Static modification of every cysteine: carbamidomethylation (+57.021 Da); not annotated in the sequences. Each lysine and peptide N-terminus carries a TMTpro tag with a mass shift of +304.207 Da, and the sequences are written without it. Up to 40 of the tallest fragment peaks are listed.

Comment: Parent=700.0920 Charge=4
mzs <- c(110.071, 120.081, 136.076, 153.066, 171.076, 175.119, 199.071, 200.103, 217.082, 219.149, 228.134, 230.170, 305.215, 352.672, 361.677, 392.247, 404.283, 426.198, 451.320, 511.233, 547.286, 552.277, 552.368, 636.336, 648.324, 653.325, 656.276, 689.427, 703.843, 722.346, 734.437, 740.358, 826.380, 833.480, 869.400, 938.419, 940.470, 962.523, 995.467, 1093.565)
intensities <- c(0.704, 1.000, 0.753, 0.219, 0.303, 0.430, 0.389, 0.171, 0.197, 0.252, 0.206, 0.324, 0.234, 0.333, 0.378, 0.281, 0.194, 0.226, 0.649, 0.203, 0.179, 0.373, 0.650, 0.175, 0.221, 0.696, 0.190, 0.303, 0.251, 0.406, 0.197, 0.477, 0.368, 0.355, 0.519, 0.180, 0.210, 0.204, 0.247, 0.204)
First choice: SCTSESTAFVQAMMEGSHTK
Assignment confidence: secure
Other possibilities: none found
PTMs: only the fixed ones
Matched intensity: 64%
Measured neutral mass: 2796.339 Da
Order not shown by the fragments: S6-Q11, A12-M13, G16-S17
Fragment assignments:
imm H 110.071
imm F 120.081
SE-18 internal 199.071
QA internal 200.103
SE internal 217.082
VQ internal 228.134
tag ion 305.215
b1 392.247
y1 451.320
y7^2 547.286
b2 552.277
y2 552.368
y9^2 648.324
b3 653.325
y3 689.427
y10-17^2 703.843
b4-18 722.346
b4 740.358
y5 833.480
b5 869.400
b6-18 938.419
y6 962.523
y7 1093.565

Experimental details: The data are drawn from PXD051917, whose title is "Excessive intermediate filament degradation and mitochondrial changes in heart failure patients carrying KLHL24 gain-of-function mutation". This one is from Homo sapiens. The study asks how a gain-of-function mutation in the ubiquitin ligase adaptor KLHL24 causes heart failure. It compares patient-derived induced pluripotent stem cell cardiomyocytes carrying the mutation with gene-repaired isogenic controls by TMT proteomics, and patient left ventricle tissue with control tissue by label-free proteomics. enzyme=trypsin. MS instrument: Orbitrap Exploris 480 | fragmentation: HCD.